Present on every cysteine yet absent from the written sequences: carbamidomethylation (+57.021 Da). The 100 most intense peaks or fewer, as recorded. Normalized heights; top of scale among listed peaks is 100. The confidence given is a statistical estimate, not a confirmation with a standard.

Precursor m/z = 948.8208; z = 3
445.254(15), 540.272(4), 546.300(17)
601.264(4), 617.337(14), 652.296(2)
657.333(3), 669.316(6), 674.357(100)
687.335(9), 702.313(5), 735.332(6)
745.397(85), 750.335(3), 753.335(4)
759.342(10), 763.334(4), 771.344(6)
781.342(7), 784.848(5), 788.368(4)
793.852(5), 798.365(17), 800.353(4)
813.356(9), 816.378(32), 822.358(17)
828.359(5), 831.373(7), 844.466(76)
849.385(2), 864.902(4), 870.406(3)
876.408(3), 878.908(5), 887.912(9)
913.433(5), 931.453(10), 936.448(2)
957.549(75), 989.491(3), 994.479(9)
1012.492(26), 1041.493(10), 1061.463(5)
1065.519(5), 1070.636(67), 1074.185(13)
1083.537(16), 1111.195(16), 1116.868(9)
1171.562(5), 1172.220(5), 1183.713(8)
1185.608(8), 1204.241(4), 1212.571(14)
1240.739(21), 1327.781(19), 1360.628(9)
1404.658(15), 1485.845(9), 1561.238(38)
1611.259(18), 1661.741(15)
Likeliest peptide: LTNGATEEPVAEM[Oxidation]GTSGIILVAGATGGVGR
Probability correct: 0.99
Other candidates: -
Calculated mass: 2843.4335 Da
Bond coverage: 18 of 29
Observed mass: 2843.441 Da
Order taken from the database: L1-E7, G14-T15, G26-R30
Assignments: 445.25: y5; 546.30: y6; 617.34: y7; 674.36: y8; 745.40: y9; 844.47: y10; 957.55: y11; 1070.64: y12; 1183.71: y13; 1240.74: y14; 1327.78: y15; 1485.85: y17; 687.34: b7; 816.38: b8; 913.43: b9; 1012.49: b10; 1083.54: b11; 1212.57: b12; 1661.74: b17; 657.33: y8-NH3; 1185.61: y25-H2O(2+); 540.27: b6-H2O; 669.32: b7-H2O; 798.37: b8-H2O; 994.48: b10-H2O; 1065.52: b11-H2O; 601.26: int(PVAEM[Oxidation]G)

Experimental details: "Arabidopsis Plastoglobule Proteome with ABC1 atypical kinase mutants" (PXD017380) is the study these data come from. Sample origin: Arabidopsis thaliana. Experimental condition: strain: Col-0; time: 2.5 weeks growth; medium: soil, 16 hour photoperiod. enzyme=trypsin. Spectra were acquired on Q Exactive.